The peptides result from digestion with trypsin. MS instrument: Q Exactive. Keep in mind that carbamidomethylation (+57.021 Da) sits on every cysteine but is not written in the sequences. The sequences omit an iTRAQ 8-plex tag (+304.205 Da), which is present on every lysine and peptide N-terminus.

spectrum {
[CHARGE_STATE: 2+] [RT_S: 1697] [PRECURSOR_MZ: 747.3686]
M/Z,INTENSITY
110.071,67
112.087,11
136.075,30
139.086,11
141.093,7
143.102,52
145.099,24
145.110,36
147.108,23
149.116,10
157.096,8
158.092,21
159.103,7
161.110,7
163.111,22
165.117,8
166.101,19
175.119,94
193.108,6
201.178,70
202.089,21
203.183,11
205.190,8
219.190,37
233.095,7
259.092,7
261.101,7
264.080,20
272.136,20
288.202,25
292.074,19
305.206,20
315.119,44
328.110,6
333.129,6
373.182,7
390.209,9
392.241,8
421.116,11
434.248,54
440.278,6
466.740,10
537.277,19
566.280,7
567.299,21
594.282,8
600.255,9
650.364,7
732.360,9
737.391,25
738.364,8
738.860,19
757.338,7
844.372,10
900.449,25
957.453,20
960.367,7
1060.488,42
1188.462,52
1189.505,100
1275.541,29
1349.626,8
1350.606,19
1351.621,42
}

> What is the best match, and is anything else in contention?
#1 ECYSLFTNR (firm, 99%)

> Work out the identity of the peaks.
175.119,y1+
390.209,y3+
537.277,y4+
650.364,y5+
737.391,y6+
900.449,y7+
1060.488,y8+
434.248,b1+
594.282,b2+
757.338,b3+
844.372,b4+
957.453,b5+
158.092,y1-NH3+
272.136,y2-NH3+
373.182,y3-NH3+
566.280,a2+
738.364,p-H2O++
738.860,p-NH3++
112.087,R-NH3 immonium
136.075,Y immonium

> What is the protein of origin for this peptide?
Cytochrome P450 3A (E3VRD3), residues 97 to 105.